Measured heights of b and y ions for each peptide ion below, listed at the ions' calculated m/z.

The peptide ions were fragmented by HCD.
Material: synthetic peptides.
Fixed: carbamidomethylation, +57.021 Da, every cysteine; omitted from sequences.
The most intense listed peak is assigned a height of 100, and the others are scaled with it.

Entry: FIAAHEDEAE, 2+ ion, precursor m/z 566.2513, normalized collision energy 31
148.060	100	y1+
219.098	33	y2+
261.160	29	b2+
332.197	5	b3+
457.206	5	b8++
540.293	8	b5+
669.336	9	b6+
729.269	12	y6+
784.362	14	b7+
800.306	11	y7+
871.343	66	y8+
913.405	44	b8+
984.427	32	y9+

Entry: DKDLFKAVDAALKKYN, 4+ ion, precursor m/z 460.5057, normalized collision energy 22
133.061	4	y1+
244.129	8	b2+
333.203	8	y5++
359.156	25	b3+
364.873	4	y10+++
404.240	100	y7++
407.571	21	y11+++
409.724	4	b7++
424.219	4	y3+
459.258	4	b8++
461.753	17	y8++
472.240	12	b4+
494.289	62	y13+++
511.287	21	y9++
515.300	4	b14+++
516.772	75	b9++
532.631	50	y14+++
546.806	75	y10++
552.314	25	y4+
569.654	8	b15+++
575.330	8	y15+++
587.809	12	b11++
610.854	17	y11++
619.309	17	b5+
665.398	8	y5+

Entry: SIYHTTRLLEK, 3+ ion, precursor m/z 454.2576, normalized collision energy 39
147.113	28	y1+
201.123	17	b2+
276.155	9	y2+
389.239	5	y3+
430.225	8	b7++
430.764	6	y7++
499.293	36	y8++
501.246	1	b4+
502.324	4	y4+
580.825	9	y9++
658.425	5	y5+
759.472	28	y6+
860.520	100	y7+
972.526	1	b8+
997.579	7	y8+

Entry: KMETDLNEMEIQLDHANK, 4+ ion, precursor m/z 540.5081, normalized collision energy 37
147.113	19	y1+
235.130	3	y4++
260.143	7	b2+
261.156	19	y2+
303.134	2	b5++
332.193	21	y3+
349.185	4	y6++
389.185	13	b3+
413.214	10	y7++
469.252	39	y4+
469.756	16	y8++
481.218	4	b8++
490.233	8	b4+
534.278	6	y9++
584.279	36	y5+
599.798	8	y10++
605.260	100	b5+
697.363	50	y6+
718.344	30	b6+
825.421	33	y7+
832.387	14	b7+
938.505	19	y8+
961.430	8	b8+
1067.548	11	y9+
1198.589	4	y10+

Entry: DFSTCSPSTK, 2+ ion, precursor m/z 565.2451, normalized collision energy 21
147.113	5	y1+
248.160	2	y2+
263.103	46	b2+
350.135	13	b3+
390.681	4	y7++
432.245	12	y4+
434.197	20	y8++
451.182	3	b4+
507.732	3	y9++
519.277	13	y5+
611.213	3	b5+
679.308	27	y6+
698.245	3	b6+
780.356	33	y7+
867.388	100	y8+

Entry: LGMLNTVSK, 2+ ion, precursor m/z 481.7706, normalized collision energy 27
147.113	5	y1+
171.113	27	b2+
234.145	16	y2+
302.153	17	b3+
333.213	6	y3+
396.718	17	y7++
415.237	2	b4+
434.261	8	y4+
548.304	39	y5+
661.388	57	y6+
792.428	39	y7+
816.428	1	b8+
849.450	100	y8+

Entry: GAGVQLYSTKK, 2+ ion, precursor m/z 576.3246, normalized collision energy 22
129.066	6	b2+
147.113	16	y1+
186.087	13	b3+
275.208	6	y2+
285.156	50	b4+
376.255	5	y3+
413.214	11	b5+
434.250	11	y7++
463.287	20	y4+
483.785	18	y8++
503.272	1	b10++
512.295	100	y9++
526.298	16	b6+
547.814	13	y10++
626.351	38	y5+
689.362	8	b7+
739.435	33	y6+
776.394	2	b8+
867.493	70	y7+
877.441	2	b9+
966.562	3	y8+
1005.536	7	b10+
1023.583	12	y9+